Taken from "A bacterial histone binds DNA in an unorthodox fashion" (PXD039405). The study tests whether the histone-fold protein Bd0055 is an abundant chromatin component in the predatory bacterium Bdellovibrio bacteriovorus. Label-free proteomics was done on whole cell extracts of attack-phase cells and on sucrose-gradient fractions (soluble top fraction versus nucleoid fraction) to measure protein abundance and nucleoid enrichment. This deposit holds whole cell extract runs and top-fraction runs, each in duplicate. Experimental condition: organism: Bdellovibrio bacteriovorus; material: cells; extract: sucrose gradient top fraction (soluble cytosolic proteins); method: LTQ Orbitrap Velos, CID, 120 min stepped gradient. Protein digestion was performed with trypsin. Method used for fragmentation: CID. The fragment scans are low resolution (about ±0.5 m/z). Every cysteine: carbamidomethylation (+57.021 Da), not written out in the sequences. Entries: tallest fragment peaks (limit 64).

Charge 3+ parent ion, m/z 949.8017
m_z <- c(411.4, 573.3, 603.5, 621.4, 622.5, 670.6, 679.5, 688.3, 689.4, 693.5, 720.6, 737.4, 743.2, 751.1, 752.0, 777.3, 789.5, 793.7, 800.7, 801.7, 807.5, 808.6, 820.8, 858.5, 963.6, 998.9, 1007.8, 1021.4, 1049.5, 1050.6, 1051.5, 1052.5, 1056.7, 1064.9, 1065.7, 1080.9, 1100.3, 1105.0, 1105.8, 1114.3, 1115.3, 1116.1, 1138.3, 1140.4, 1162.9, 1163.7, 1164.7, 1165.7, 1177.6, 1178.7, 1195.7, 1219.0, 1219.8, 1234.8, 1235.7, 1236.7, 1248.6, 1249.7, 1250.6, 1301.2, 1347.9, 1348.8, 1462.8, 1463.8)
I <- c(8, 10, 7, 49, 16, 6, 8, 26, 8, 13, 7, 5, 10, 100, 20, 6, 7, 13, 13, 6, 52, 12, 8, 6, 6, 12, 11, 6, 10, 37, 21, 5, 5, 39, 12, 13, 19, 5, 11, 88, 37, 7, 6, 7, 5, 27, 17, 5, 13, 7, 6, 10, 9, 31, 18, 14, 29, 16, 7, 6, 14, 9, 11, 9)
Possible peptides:
  ADRDDDTIFQAHDIALSENVPLYTK, almost certain
Formula: C124H191N33O44 | Explained intensity: 74% | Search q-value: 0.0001 | Protein: Adventurous gliding motility protein R (B9G79_11415, A0A1Z3N9N5) | Precursor neutral mass: 2846.383 Da | Residues whose order the peaks leave open: A1-D4, I8-F9, Y23-K25
Fragment ions: 621.4 is y5; 720.6 is y6; 963.6 is y8; 1050.6 is y9; 1163.7 is y10; 1234.8 is y11; 1347.9 is y12; 1462.8 is y13; 800.7 is y14++; 1080.9 is y19++; 1138.3 is y20++; 1195.7 is y21++; 573.3 is b5; 688.3 is b6; 789.5 is b7; 1049.5 is b9; 1177.6 is b10; 1248.6 is b11; 693.5 is b12++; 751.1 is b13++; 807.5 is b14++; 1007.8 is b18++; 1064.9 is b19++; 1114.3 is b20++; 743.2 is b20+++; 1162.9 is b21++; 1219.0 is b22++; 603.5 is y5-H2O; 622.5 is y5 iso1; 689.4 is b6 iso1; 1051.5 is y9 iso1; 1164.7 is y10 iso1; 1178.7 is b10 iso1; 1235.7 is y11 iso1; 1249.7 is b11 iso1; 1348.8 is y12 iso1; 1463.8 is y13 iso1